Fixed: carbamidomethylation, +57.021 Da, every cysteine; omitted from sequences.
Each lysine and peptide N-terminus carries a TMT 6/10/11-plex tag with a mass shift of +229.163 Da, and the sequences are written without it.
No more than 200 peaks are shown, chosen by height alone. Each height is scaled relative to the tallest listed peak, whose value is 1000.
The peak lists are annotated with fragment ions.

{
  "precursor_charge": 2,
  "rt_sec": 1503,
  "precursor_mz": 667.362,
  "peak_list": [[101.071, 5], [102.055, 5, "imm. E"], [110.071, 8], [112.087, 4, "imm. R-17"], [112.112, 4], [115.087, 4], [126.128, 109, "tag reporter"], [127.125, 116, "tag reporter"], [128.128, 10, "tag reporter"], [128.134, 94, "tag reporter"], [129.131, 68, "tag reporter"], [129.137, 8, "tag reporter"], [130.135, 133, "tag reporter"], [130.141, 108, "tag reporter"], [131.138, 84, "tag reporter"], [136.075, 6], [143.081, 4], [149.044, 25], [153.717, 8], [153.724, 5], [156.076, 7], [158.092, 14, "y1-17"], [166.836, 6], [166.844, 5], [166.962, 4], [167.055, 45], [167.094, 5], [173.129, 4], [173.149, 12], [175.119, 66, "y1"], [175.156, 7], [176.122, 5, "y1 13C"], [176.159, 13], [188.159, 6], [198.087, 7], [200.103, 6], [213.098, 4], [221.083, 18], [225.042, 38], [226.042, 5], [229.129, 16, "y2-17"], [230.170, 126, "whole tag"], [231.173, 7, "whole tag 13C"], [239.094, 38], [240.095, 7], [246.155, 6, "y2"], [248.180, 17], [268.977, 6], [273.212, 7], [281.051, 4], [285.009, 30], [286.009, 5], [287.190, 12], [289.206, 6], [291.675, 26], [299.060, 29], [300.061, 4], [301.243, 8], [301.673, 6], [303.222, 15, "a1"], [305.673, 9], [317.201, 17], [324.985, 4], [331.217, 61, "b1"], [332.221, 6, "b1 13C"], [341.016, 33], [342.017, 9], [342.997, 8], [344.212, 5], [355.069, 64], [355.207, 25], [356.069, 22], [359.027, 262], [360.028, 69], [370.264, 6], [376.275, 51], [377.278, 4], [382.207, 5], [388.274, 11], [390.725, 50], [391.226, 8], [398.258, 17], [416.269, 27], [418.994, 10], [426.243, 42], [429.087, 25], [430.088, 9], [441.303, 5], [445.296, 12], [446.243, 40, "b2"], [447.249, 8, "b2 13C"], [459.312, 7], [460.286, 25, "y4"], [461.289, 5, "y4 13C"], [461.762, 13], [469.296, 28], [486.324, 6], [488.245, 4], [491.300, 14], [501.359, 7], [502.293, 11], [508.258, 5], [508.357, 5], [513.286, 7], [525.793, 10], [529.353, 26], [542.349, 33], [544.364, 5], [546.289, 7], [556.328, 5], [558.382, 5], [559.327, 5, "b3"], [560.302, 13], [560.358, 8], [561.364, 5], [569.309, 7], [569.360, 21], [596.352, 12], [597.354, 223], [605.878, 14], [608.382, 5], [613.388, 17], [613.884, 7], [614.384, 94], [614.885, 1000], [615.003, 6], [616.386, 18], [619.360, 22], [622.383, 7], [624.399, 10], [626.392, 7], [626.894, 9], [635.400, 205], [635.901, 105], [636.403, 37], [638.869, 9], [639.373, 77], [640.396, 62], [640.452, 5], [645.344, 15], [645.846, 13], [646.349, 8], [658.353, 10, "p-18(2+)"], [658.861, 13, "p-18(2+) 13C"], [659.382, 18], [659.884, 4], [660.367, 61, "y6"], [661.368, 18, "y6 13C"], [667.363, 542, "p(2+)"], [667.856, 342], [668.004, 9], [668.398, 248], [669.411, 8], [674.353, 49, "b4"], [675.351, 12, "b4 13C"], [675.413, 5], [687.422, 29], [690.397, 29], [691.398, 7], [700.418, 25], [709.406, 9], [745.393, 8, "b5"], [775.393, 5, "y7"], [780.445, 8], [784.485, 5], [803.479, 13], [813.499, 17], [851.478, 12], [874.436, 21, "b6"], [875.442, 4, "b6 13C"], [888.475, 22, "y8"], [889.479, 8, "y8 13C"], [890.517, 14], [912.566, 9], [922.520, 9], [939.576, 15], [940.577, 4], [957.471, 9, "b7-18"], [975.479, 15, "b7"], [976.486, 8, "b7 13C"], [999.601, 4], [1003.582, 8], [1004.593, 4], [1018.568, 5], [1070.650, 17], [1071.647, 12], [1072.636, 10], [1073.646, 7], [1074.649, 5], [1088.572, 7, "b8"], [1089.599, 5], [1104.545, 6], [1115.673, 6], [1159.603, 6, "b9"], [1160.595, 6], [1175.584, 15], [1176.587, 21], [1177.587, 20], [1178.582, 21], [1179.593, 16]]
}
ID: TDLDAETIAR - 0.75
Measured neutral mass: 1332.709 Da

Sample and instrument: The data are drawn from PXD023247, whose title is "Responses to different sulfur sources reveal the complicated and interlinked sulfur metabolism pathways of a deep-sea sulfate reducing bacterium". The sample was obtained from Oceanidesulfovibrio marinus. Experimental condition: run type: fraction series; strain: CS1; material: cells. The proteins had been digested by trypsin. These are HCD spectra acquired on Q Exactive Plus.